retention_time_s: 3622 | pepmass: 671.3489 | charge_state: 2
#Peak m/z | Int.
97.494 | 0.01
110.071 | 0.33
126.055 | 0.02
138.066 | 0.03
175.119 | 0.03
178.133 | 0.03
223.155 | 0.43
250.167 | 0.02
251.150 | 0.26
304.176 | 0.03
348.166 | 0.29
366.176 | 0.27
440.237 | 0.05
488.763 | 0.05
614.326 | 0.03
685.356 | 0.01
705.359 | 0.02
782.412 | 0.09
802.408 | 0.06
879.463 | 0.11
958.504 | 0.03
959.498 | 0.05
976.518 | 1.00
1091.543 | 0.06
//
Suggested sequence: HIDPPPAPVQDR
Match probability: 0.99
Molecular formula: C59H92N18O18 | Calculated monoisotopic mass: 1340.6837 Da | Intensity explained: 94% | Bond coverage: 7 of 11 | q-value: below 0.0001 | Order not fixed by the main ion series: H1-I2, P8-D11
Assignments: 976.518 y_9, 223.155 a_2, 110.071 immonium H, 348.166 b_3-H2O, 366.176 b_3, 251.150 b_2, 879.463 y_8, 782.412 y_7, 1091.543 y_10, 440.237 y_8++, 959.498 y_9-NH3, 488.763 y_9++, 614.326 y_5, 958.504 y_9-H2O, 175.119 y_1, 685.356 y_6

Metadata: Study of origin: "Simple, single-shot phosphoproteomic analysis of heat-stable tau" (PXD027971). The study covers Macaca mulatta and Rattus norvegicus. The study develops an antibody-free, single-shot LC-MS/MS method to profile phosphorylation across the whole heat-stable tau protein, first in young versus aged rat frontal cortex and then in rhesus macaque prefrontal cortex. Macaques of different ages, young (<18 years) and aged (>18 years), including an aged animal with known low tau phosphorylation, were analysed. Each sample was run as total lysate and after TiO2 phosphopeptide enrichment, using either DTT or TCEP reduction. Conditions of this sample: material: dorsolateral prefrontal cortex; time: 28.6 years of age; age group: aged; extract: heat-stable fraction, total lysate (unenriched). The proteins were cleaved with trypsin. Note that the instrument was Q Exactive.